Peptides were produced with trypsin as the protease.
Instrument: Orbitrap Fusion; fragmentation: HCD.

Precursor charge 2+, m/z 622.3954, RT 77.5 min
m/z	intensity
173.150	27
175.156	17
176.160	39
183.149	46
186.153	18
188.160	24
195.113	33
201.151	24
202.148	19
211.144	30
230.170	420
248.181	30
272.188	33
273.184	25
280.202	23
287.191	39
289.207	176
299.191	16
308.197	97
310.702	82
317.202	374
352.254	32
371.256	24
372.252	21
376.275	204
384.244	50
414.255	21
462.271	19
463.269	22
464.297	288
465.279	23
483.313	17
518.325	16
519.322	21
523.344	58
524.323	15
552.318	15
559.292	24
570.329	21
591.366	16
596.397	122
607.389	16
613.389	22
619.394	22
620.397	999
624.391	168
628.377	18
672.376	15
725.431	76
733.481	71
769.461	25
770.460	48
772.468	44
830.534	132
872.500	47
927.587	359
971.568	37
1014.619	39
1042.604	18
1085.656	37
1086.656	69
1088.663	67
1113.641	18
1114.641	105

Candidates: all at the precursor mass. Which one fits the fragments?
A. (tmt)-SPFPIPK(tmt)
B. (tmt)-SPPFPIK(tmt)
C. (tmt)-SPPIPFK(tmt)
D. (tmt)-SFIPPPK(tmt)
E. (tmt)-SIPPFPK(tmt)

Answer: C

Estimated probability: 99%
Labelled peaks: y1 (376.275) | y2 (523.344) | y3 (620.397) | y4 (733.481) | y5 (830.534) | y6 (927.587) | y6 2+ (464.297) | b1 (317.202) | b2 (414.255) | b4 (624.391) | a1 (289.207) | a3 (483.313) | a4 (596.397) | precursor-H2O 2+ (613.389) | internal PI-CO (183.149) | internal PP (195.113) | internal PI (211.144) | internal PPI (308.197) | internal PPIPF (552.318) | tag ion (230.170)